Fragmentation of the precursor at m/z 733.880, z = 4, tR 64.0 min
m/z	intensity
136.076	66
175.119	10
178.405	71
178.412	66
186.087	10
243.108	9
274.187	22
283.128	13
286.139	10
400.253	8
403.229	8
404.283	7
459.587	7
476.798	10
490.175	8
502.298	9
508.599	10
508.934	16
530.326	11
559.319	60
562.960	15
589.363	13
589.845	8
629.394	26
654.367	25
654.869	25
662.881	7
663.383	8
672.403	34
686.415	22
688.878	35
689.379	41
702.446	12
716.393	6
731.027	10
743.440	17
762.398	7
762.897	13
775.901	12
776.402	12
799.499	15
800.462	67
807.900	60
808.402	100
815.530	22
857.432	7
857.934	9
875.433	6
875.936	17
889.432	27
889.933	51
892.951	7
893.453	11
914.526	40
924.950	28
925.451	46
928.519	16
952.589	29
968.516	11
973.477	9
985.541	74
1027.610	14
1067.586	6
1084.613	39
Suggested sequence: [TMTpro]-VGQILHPEEC[Carbamidomethyl]M[Oxidation]YAVGQGALGVEVR, 0.99
PTMs: a TMTpro tag on the N-terminus, carbamidomethylation on C10 and oxidation on M11 | Formula: C121[13C]7H207N33[15N]2O39S2 | Backbone bonds with an ion: 20 of 23 | From protein: Porphobilinogen deaminase (HMBS, P08397) | Location: 202-225 | Organism: Homo sapiens
Ion assignments: immonium Y at 136.076, y1 at 175.119, internal GQ at 186.087, internal GQG at 243.108, y2 at 274.187, internal GVE at 286.139, y3 at 403.229, b1 at 404.283, b6^2 at 476.798, y4 at 502.298, y5 at 559.319, b3 at 589.363, b8^2 at 589.845, b9^2 at 654.367, b9^2+i at 654.869, y6 at 672.403, b4 at 702.446, y7 at 743.440, y8 at 800.462, b11^2 at 807.900, b11^2+i at 808.402, b5 at 815.530, b12^2 at 889.432, b12^2+i at 889.933, b13^2 at 924.950, b13^2+i at 925.451, y9 at 928.519, b6 at 952.589, y10-NH3 at 968.516, y10 at 985.541, y11-NH3 at 1067.586, y11 at 1084.613

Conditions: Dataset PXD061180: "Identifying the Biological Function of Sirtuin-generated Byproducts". Sample species: Homo sapiens. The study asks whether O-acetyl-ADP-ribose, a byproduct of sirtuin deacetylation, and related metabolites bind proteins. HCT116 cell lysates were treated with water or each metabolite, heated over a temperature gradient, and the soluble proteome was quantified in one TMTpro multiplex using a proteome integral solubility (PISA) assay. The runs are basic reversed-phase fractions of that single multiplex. Protease: trypsin. For these measurements the instrument was Orbitrap Fusion Lumos and fragmentation was done by HCD.